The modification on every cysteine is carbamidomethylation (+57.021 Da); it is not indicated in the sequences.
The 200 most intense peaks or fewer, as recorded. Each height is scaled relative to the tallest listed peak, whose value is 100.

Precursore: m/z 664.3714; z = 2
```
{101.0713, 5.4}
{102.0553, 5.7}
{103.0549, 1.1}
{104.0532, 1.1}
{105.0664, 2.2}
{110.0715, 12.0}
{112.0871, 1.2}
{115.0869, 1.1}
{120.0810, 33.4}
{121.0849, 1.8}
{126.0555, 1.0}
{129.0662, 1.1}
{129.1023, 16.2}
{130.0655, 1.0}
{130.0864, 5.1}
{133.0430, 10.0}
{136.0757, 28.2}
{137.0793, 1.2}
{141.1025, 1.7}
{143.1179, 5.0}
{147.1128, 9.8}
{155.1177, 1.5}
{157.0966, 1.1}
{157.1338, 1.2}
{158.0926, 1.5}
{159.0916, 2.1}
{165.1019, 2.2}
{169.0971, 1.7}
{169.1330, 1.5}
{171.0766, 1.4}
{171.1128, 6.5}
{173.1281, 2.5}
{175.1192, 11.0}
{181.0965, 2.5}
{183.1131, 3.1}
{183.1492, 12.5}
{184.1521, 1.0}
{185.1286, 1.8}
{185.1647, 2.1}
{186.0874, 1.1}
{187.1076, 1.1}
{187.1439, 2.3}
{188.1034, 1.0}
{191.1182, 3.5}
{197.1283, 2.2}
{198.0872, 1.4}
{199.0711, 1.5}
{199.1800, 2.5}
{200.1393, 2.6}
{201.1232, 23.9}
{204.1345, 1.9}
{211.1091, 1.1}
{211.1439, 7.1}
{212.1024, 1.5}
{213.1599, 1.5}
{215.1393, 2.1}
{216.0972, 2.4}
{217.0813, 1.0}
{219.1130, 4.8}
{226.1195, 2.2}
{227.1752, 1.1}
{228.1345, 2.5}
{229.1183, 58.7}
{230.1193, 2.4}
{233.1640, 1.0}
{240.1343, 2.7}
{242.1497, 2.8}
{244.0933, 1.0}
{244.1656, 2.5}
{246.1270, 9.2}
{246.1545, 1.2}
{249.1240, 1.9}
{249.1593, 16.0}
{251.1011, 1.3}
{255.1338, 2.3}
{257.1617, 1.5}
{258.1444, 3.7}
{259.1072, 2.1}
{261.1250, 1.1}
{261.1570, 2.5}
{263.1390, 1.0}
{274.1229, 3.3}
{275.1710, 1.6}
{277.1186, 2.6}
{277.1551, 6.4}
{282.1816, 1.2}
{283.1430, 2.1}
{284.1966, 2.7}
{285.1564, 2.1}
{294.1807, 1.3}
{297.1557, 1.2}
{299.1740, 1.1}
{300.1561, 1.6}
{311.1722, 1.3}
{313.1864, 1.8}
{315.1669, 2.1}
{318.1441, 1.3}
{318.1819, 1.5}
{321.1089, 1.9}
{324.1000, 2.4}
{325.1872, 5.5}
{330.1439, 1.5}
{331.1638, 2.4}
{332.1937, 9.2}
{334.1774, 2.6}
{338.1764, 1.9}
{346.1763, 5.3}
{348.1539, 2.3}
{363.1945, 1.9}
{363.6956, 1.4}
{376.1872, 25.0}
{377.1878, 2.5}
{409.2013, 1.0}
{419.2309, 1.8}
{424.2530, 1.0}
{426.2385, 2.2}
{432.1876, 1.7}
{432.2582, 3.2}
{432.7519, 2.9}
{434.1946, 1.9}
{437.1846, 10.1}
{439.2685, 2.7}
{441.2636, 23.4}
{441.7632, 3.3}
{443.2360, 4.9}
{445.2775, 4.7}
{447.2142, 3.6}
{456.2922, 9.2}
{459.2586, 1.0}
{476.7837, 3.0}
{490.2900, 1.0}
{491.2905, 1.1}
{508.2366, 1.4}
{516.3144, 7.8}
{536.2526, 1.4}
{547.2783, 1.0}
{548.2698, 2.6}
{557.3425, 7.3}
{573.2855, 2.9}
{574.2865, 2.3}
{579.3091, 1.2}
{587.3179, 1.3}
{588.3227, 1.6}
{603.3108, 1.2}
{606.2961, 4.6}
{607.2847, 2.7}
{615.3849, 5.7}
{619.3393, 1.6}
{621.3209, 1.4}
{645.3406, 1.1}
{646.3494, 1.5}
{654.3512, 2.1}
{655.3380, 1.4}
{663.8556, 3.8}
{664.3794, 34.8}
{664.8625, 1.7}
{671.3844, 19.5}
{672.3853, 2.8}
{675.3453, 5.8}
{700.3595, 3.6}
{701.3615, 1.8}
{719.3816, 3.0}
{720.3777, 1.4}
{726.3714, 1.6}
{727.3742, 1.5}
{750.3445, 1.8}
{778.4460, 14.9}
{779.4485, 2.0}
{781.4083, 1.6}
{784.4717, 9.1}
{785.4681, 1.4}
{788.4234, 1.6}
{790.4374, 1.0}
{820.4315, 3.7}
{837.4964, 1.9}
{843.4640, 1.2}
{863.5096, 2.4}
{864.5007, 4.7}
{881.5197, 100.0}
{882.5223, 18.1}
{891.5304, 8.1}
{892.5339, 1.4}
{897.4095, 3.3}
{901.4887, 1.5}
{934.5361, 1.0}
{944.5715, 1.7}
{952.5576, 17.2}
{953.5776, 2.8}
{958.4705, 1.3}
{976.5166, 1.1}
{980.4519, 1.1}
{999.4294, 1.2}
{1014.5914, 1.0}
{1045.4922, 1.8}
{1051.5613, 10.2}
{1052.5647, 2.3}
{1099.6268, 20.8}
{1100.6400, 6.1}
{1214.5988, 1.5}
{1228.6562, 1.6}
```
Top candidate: VEFAPLNTPLAR
Confidence: 99%
Theoretical neutral mass: 1326.7296 Da
Matched intensity: 51%
Bond coverage: 9 of 11
Neutral mass: 1326.728 Da
Cleavage: one end was not made by the enzyme
Interpreted peaks: imm(E) = 102.0553, imm(R-NH3) = 112.0871, imm(F) = 120.0810, imm(F) isotope = 121.0849, internal AP-CO = 141.1025, internal LA-CO = 157.1338, y1-NH3 = 158.0926, internal AP = 169.0971, y1 = 175.1192, internal PL-CO = 183.1492, internal PL-CO isotope = 184.1521, internal LA = 185.1286, internal NT-CO = 188.1034, internal FA-CO = 191.1182, internal NT-H2O = 198.0872, internal LN-CO = 200.1393, a2 = 201.1232, b2-H2O = 211.1091, internal PL = 211.1439, internal NT = 216.0972, internal FA = 219.1130, internal LN = 228.1345, b2 = 229.1183, b2 isotope = 230.1193, y2 = 246.1545, internal EF-CO = 249.1240, internal EF-H2O = 259.1072, internal EF = 277.1186, internal APL = 282.1816, internal PLN = 325.1872, internal EFA-H2O = 330.1439, internal EFA = 348.1539, b3 = 376.1872, b3 isotope = 377.1878, internal PLNT = 426.2385, y8-H2O^2+ = 432.2582, y8-NH3^2+ = 432.7519, y4-NH3 = 439.2685, y8^2+ = 441.2636, y8^2+ isotope = 441.7632, y4 = 456.2922, y9^2+ = 476.7837, y5 = 557.3425, y6-NH3 = 654.3512, y6 = 671.3844, y6 isotope = 672.3853, y7 = 784.4717, y7 isotope = 785.4681, y8-H2O = 863.5096, y8-NH3 = 864.5007, y8 = 881.5197, y8 isotope = 882.5223, y9 = 952.5576, y10 = 1099.6268

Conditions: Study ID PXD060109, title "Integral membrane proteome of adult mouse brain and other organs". The sample derives from Mus musculus. Experimental condition: genotype: wild type; material: kidney; extract: integral membrane fraction (carbonate-extracted); time: adult. Protein cleavage by trypsin.